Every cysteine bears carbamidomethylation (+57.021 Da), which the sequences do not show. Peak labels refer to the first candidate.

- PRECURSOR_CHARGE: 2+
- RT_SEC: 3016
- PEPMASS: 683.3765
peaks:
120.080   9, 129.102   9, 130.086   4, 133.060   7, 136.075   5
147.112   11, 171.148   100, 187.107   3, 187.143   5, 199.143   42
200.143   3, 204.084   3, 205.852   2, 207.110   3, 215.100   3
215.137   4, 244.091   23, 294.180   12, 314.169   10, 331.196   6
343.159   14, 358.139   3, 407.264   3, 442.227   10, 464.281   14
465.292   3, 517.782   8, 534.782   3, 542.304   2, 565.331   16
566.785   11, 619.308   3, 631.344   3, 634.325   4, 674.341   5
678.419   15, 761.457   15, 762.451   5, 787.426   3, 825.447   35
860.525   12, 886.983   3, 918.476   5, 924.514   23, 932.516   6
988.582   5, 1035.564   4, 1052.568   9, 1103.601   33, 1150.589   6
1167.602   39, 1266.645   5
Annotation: 147.11 y1 +K, 294.18 y2 +F, 407.26 y3 +L, 464.28 y4 +G, 565.33 y5 +T, 678.42 y6 +L, 825.45 y7 +M[+15.9949], 924.51 y8 +V, 1052.57 y9 +Q, 1167.60 y10 +D, 199.14 b2 +VV, 314.17 b3 +D, 442.23 b4 +Q, 129.10 y1-18, 130.09 y1-17, 331.20 y6-17(2+), 860.53 y8-64, 988.58 y9-64, 517.78 y9-18(2+), 1103.60 y10-64, 171.15 a2, 187.11 int VD-28, 187.14 int LT-28, 215.10 int VD, 215.14 int LT, 244.09 int DQ, 343.16 int VDQ, 120.08 immonium F
Sequences that fit: {"VVDQVM[+15.9949]LTGLFK": "99%"}
Theoretical neutral mass: 1364.7374 Da; Precursor error: +0.8 ppm; Explained intensity: 81%; Bond coverage: 10 of 11; Source protein: Fatty acid synthase (fasn-1, P91871); Position in protein: 2511-2522; Protein's organism: Caenorhabditis elegans

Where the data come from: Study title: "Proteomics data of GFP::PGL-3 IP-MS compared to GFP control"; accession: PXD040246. This one is from Caenorhabditis elegans. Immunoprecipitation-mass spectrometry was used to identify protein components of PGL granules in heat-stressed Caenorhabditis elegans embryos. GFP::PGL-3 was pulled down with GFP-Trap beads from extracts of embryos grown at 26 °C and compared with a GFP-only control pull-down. Sample conditions: material: embryos; treatment: heat stress (26 °C); extract: GFP-Trap immunoprecipitation. Digestion of the proteins employed trypsin. Mass spectrometer: Orbitrap Exploris 480. Fragmentation method: HCD.